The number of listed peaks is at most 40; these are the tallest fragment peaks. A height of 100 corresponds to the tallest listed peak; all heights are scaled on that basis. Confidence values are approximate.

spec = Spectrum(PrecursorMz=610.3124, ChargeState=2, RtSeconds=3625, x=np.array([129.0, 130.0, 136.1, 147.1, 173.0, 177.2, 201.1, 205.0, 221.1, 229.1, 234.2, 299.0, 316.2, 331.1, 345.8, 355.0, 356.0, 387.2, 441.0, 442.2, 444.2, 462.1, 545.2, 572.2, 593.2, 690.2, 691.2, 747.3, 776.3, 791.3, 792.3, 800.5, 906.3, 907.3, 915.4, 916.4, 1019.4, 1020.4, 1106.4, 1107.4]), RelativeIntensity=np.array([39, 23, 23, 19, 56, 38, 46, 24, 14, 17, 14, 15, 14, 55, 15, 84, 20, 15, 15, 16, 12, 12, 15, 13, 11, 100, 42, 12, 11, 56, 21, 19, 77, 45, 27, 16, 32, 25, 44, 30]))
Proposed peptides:
  ISIDTPMICAR | 0.99
Modifications: none
Precursor mass error: +0.1 ppm
Explained intensity: 60%
Measured neutral mass: 1218.610 Da
Order taken from the database: I8-R11
Labelled peaks: 173.0 [a(2)] | 201.1 [b(2)] | 229.1 [y(2)-NH3] | 331.1 [y(3)-H2O] | 345.8 [y(6)²⁺] | 387.2 [y(7)-H2O²⁺] | 444.2 [y(4)-H2O] | 462.1 [y(4)] | 593.2 [y(5)] | 690.2 [y(6)] | 691.2 [y(6) iso1] | 791.3 [y(7)] | 792.3 [y(7) iso1] | 906.3 [y(8)] | 907.3 [y(8) iso1] | 1019.4 [y(9)] | 1020.4 [y(9) iso1] | 1106.4 [y(10)] | 1107.4 [y(10) iso1]

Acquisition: The sample analysed here came from Xenopus laevis. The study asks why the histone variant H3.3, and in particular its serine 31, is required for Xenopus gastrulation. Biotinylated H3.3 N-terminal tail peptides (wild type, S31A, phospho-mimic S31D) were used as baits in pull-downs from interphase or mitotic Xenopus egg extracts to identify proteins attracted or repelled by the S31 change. The sample: material: egg extract; extract: biotinylated H3.3 N-terminal tail peptide pull-down, streptavidin beads. Digestion of the proteins employed trypsin. Tandem mass spectra were obtained on Orbitrap Fusion by means of HCD fragmentation. Fragment m/z values are accurate only to about 0.5.